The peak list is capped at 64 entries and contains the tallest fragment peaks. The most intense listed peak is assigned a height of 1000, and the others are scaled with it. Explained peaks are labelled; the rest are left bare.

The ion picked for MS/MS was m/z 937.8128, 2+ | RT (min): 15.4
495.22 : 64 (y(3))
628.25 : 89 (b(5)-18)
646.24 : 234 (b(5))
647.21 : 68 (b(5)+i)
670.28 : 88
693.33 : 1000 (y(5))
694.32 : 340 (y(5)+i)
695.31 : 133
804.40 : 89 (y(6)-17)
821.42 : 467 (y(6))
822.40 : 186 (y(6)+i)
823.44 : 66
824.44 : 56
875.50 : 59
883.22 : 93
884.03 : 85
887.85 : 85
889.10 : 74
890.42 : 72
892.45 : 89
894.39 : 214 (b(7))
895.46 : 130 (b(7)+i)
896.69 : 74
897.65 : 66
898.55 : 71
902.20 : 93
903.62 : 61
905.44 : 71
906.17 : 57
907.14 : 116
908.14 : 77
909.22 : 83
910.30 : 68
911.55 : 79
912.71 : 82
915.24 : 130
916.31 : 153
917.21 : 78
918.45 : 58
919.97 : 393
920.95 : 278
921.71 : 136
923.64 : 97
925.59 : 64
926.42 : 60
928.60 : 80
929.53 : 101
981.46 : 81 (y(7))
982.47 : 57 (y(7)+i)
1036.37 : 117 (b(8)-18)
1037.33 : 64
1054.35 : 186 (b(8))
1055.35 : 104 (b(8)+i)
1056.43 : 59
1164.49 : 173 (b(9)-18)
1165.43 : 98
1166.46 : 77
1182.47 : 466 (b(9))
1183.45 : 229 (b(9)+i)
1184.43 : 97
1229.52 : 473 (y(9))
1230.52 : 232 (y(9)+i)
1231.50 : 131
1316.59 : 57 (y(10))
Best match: THC(cam)C(cam)SPC(triox)C(cam)QPTC(cam)C(cam)R
Est. probability: 0.40
Observed mass: 1873.611 Da

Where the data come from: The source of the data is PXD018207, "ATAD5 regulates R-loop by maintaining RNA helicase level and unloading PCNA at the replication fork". Biological source: Homo sapiens. The sample: strain: HEK293T; material: nuclear extract; extract: Strep-Tactin pull-down. Digested with trypsin. Mass spectrometer: Orbitrap Fusion Lumos. Fragmentation method: CID. Fragment tolerance: 0.5 m/z.